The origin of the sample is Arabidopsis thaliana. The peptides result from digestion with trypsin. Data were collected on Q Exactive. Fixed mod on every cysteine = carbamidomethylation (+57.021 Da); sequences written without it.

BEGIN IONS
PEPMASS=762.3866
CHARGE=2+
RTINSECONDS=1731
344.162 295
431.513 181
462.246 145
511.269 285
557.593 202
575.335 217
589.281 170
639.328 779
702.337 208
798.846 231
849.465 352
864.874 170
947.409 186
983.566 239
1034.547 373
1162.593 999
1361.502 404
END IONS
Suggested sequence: IM(ox)IHQPLGGAQGGQT 75%; else IMIH(ox)QPLGGAQGGQT 10%
The doubt is over which residue is modified.
Neutral mass: 1522.759 Da
Matched peaks under the best match: 511.269: b4, 639.328: b5, 849.465: b7, 1034.547: b10, 1162.593: b11